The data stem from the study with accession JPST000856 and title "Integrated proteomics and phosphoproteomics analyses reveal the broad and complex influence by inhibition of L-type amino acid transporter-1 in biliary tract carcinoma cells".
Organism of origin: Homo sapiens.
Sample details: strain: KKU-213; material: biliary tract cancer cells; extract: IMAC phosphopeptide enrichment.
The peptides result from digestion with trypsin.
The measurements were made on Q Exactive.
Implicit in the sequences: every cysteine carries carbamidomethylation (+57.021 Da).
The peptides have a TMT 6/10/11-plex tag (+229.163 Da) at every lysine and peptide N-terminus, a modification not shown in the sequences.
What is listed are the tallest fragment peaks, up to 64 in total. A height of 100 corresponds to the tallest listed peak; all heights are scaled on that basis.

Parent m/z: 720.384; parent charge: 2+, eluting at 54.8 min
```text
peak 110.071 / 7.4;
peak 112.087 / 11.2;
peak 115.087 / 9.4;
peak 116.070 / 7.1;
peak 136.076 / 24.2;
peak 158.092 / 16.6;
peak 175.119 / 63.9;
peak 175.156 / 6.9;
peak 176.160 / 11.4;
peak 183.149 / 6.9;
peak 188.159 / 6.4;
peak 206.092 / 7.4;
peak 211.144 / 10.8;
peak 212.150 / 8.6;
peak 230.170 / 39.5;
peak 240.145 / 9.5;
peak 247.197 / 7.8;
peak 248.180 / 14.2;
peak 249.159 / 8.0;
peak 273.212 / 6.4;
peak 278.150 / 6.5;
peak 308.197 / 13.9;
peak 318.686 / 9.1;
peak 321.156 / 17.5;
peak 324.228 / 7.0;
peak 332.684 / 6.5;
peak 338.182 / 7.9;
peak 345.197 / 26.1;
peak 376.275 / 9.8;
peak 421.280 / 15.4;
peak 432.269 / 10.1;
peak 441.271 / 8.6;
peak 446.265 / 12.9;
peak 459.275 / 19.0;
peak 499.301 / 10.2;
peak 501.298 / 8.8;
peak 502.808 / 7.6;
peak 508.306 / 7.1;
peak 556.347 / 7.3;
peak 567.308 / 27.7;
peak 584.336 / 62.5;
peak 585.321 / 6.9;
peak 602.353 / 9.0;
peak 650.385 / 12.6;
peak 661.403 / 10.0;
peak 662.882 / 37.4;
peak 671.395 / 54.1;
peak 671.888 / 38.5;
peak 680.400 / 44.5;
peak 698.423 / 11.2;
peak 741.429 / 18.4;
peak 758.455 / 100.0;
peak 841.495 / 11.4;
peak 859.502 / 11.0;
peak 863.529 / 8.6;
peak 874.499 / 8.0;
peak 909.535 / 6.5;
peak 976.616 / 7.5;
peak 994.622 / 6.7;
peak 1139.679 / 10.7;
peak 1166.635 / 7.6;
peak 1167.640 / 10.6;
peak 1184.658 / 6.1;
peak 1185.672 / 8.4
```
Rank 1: DRT(ph)PPLLYR (confidence 99%)
Chemical formula: C59[13C]4H104N16[15N]O19P | Bonds covered: 6 of 8 | Observed mass: 1438.753 Da | Order not fixed by the main ion series: P5-L7
Assigned peaks: 112.087 [imm(R-NH3)]; 136.076 [imm(Y)]; 158.092 [y1-NH3]; 175.119 [y1]; 183.149 [int PL-CO]; 211.144 [int PL]; 230.170 [intact tag]; 308.197 [int PPL]; 321.156 [y2-NH3]; 324.228 [int PLL]; 338.182 [y2]; 345.197 [b1]; 421.280 [int PPLL]; 446.265 [b6-H3PO4^2]; 499.301 [y8-H3PO4^2]; 501.298 [b2]; 502.808 [b7-H3PO4^2]; 584.336 [b3-H3PO4]; 661.403 [y5]; 671.395 [p-H3PO4^2]; 741.429 [y6-NH3]; 758.455 [y6]; 841.495 [y7-H3PO4]